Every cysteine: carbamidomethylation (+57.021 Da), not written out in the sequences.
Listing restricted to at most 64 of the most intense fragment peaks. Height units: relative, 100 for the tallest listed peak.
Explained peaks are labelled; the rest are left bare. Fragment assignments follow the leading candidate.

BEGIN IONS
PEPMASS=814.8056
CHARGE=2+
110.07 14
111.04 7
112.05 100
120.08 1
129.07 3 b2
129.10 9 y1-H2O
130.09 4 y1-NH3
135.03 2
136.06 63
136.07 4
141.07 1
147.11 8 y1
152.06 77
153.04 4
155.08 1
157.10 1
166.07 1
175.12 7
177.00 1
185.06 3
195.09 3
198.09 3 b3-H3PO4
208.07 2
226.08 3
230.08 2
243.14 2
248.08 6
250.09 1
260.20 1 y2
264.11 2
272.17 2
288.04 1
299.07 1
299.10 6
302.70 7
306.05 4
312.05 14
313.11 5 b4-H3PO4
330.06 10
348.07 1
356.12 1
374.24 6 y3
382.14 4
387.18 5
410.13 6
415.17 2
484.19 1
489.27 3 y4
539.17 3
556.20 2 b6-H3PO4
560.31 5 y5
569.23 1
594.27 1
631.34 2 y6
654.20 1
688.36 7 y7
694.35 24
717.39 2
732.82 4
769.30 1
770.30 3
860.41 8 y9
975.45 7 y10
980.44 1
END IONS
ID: AGS(ph)DNEDGDGAADNIK
How sure: high, 90%
Modified residues: phosphorylation on S3
Chemical formula: C59H94N19O33P
Error: -2.0 ppm
Explained intensity: 15%
From protein: mRNA 3'-end-processing protein rna-14 (rna-14, Q7S1Y0)
Residues: 653-668
Neutral mass: 1627.597 Da
Order not fixed by the main ion series: A1-G2, S3-E6, G8-D9

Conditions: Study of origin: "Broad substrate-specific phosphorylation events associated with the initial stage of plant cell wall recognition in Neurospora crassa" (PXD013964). Species of origin: Neurospora crassa. The protease here was trypsin. Recorded on Q Exactive.